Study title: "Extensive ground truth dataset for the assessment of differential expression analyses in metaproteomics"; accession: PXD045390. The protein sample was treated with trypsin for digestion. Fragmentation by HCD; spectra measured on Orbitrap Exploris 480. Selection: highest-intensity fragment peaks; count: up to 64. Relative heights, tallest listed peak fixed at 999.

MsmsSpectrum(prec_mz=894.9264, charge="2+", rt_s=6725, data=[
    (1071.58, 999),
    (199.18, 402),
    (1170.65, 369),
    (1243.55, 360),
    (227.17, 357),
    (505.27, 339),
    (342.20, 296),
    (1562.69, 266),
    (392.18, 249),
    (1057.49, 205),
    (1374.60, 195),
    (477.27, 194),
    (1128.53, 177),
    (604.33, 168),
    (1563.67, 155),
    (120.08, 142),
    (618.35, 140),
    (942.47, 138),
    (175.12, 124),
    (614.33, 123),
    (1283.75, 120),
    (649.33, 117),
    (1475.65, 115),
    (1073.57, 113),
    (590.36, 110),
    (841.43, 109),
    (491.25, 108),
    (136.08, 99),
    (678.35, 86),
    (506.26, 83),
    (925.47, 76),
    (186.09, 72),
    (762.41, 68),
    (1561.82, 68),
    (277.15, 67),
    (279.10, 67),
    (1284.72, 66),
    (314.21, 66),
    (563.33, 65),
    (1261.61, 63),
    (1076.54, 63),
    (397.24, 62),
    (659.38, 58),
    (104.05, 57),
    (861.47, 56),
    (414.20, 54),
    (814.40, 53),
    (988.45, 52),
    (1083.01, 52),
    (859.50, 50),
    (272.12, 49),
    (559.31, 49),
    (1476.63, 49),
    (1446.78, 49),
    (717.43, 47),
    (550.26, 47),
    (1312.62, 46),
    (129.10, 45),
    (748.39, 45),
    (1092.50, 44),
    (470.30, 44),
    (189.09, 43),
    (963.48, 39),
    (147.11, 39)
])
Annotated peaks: 175.12 = y1, 563.33 = y4, 678.35 = y5, 942.47 = y7, 1057.49 = y8, 1128.53 = y9, 1243.55 = y10, 1374.60 = y11, 1475.65 = y12, 227.17 = b2, 314.21 = b3, 397.24 = b4-H2O, 199.18 = a2, 104.05 = imm. M, 120.08 = imm. F, 136.08 = imm. Y
Top hit: LLSTMDADTYDQFLR, very strong
Mods: none
Molecular formula: C78H121N19O27S
Monoisotopic mass: 1787.8400 Da
Mass error: -1.0 ppm
Matched intensity: 32%
Bonds covered: 10 of 14
Probable co-eluting peptide: LLDYIVPDTVHVLYK/2 at m/z 894.50, with 147.11 = y1, 342.20 = b3, 505.27 = b4, 618.35 = b5, 659.38 = y5, 859.50 = y7, 1071.58 = y9, 1170.65 = y10, 1561.82 = y13